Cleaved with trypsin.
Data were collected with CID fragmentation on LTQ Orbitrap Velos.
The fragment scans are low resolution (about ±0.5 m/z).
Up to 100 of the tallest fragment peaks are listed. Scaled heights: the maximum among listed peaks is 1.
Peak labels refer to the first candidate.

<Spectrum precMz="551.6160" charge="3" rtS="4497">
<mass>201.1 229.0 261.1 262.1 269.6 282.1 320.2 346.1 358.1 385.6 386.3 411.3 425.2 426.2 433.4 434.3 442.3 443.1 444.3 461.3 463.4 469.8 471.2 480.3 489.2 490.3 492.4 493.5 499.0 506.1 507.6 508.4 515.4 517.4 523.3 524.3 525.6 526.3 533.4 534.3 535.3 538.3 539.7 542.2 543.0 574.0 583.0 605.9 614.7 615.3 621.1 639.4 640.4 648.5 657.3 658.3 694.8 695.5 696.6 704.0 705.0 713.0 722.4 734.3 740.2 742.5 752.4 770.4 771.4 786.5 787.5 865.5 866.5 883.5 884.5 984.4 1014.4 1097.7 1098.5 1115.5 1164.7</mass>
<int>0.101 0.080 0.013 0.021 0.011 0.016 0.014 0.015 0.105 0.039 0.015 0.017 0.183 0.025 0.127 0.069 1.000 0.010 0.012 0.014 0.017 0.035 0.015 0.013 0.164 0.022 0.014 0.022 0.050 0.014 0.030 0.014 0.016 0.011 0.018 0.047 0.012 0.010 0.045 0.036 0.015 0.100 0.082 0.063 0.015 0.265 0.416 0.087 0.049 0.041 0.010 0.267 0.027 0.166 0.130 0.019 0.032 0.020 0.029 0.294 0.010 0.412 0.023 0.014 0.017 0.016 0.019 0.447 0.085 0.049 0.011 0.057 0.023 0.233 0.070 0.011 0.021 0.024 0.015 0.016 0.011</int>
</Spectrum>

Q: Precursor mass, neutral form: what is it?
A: Result 1651.826 Da; calc: (m/z − 1.00728) × 3.

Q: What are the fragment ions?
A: y2 (262.1) | y3 (425.2) | y4 (538.3) | y5 (639.4) | y6 (786.5) | y7 (883.5) | y7++ (442.3) | y10++ (583.0) | y11++ (648.5) | y12++ (713.0) | b2 (229.0) | b3 (358.1) | b4 (489.2) | b6 (657.3) | b7 (770.4) | b9 (1014.4) | b10 (1115.5) | b12++ (696.6) | y7-H2O (865.5) | y7-H2O++ (433.4) | y10-H2O++ (574.0) | y12-H2O++ (704.0) | b11-H2O++ (605.9) | a2 (201.1) | y3 isotope (426.2) | b4 isotope (490.3) | y5 isotope (640.4) | b6 isotope (658.3) | b7 isotope (771.4) | y6 isotope (787.5) | y7-H2O isotope (866.5) | y7 isotope (884.5)

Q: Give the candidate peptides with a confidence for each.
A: DIEMPALPFTIYSR
Match confidence: very strong, 99%
Runners-up: none close

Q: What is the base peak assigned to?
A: That peak, m/z 442.3, is y7++: the last 7 residues (PFTIYSR), charge 2+.